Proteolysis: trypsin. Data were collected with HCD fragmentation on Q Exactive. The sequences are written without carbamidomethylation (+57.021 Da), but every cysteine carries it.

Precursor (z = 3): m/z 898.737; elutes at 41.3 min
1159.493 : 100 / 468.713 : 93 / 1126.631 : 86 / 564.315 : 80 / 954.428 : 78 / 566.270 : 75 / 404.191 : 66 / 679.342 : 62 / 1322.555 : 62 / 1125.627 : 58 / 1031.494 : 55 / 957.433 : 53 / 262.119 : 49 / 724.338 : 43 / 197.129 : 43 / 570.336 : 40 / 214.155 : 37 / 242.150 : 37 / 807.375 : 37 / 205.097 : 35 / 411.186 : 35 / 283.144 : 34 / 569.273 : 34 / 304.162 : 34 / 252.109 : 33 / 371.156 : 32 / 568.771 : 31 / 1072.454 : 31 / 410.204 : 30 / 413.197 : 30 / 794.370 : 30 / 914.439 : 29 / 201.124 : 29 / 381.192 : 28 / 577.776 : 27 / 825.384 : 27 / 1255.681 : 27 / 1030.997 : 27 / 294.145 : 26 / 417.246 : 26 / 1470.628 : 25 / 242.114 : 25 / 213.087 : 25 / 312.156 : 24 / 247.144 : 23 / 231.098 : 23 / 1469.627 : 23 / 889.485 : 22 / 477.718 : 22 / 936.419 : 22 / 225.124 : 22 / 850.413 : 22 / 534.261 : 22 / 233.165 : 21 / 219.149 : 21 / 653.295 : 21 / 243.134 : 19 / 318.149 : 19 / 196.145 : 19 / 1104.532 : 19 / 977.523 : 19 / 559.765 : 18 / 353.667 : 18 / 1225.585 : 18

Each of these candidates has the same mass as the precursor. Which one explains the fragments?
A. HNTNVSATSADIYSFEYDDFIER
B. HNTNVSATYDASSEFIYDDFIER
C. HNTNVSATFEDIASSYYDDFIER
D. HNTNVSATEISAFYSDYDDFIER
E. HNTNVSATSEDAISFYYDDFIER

Answer D: HNTNVSATEISAFYSDYDDFIER. Count the b and y ions that match: 12 for A, 12 for B, 12 for C, 21 for D and 12 for E.

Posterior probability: 0.99
Peak labels: y9 at 1159.493, b9-H2O^2+ at 468.713, y4 at 564.315, b9 at 954.428, b5 at 566.270, b8-H2O^2+ at 404.191, y5 at 679.342, y10 at 1322.555, y7 at 957.433, b7 at 724.338, b8-H2O at 807.375, b11-H2O^2+ isotope at 569.273, y2 at 304.162, b2 at 252.109, b11-H2O^2+ at 568.771, y8 at 1072.454, b8^2+ at 413.197, y6 at 794.370, int. IS at 201.124, b11^2+ at 577.776, b8 at 825.384, y3 at 417.246, y11 isotope at 1470.628, int. TE-H2O at 213.087, int. TE at 231.098, y11 at 1469.627, b9^2+ at 477.718, b9-H2O at 936.419, int. EI-H2O at 225.124, b10^2+ at 534.261, b6 at 653.295, int. EI at 243.134, b6-H2O^2+ at 318.149, b7-H2O^2+ at 353.667, b12 at 1225.585